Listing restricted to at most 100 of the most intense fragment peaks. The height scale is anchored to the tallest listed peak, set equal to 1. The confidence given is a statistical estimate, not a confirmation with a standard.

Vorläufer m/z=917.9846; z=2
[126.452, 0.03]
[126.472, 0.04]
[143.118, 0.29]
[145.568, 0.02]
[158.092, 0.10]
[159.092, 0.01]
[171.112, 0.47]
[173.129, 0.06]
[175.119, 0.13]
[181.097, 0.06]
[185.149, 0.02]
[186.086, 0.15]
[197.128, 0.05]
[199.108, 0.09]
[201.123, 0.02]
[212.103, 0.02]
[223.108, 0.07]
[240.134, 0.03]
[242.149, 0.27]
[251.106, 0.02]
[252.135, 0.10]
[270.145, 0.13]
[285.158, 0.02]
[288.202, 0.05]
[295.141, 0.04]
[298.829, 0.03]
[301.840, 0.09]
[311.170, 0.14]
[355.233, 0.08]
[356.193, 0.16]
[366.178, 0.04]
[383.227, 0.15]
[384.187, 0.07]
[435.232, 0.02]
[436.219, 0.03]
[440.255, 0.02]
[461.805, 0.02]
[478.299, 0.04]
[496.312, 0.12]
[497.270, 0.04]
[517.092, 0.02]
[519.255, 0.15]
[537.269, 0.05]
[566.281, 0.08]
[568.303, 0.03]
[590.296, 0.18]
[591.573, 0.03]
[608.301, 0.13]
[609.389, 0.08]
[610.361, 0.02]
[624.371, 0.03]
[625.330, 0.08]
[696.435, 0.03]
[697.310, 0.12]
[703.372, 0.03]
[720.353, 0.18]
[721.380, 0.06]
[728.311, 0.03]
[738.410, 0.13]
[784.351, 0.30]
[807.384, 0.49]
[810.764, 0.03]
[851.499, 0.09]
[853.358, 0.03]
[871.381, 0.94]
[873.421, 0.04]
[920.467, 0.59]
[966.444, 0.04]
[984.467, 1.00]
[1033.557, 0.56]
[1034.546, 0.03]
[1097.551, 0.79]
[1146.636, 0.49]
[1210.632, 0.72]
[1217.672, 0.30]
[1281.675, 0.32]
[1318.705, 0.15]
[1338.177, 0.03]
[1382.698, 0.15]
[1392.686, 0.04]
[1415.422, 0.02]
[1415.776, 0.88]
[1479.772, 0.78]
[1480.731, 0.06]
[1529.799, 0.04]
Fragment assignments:
| m/z | ion |
|---|---|
| 143.118 | a2 |
| 158.092 | y1-17 |
| 171.112 | b2 |
| 173.129 | internal-LS-28 |
| 175.119 | y1 |
| 181.097 | internal-PT-18 |
| 186.086 | internal-AN |
| 199.108 | internal-PT |
| 201.123 | internal-LS |
| 212.103 | internal-NP |
| 242.149 | b3 |
| 252.135 | internal-PTA-18 |
| 270.145 | internal-PTA |
| 288.202 | y2 |
| 356.193 | b4 |
| 383.227 | internal-PTAL |
| 384.187 | internal-ANPT |
| 435.232 | y3 |
| 436.219 | b5-17 |
| 496.312 | internal-PTALL |
| 537.269 | b6-17 |
| 566.281 | y4 |
| 608.301 | b7-17 |
| 625.330 | b7 |
| 697.310 | y5 |
| 720.353 | y6-64 |
| 721.380 | b8-17 |
| 738.410 | b8 |
| 784.351 | y6 |
| 807.384 | y7-64 |
| 851.499 | b9 |
| 871.381 | y7 |
| 920.467 | y8-64 |
| 984.467 | y8 |
| 1033.557 | y9-64 |
| 1097.551 | y9 |
| 1146.636 | y10-64 |
| 1210.632 | y10 |
| 1217.672 | y11-64 |
| 1281.675 | y11 |
| 1415.776 | y13-64 |
| 1479.772 | y13 |
First choice: GLANPTALLLSSMMM[Oxidation]LR
Assignment confidence: about even, 50%
Also possible: GLANPTALLLSSMM[Oxidation]MLR (about even, 45%)
Localization is not certain.
Protein: Isocitrate dehydrogenase [NAD] subunit 2, mitochondrial (SMACR_00855, A0A8S9A8N9); Neutral mass: 1833.955 Da

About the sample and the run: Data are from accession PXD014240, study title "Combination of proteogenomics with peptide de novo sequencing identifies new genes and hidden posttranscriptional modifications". organism=Sordaria macrospora. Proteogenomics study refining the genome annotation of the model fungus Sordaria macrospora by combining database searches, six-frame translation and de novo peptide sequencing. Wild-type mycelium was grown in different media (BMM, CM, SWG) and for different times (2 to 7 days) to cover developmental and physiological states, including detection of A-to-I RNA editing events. Sample details: strain: R19027 (wild type); genotype: wild type; genome: PRJNA391581; material: mycelium; time: 7 days; medium: BMM liquid medium; method: trypsin digestion, pH 8. The digestion used trypsin.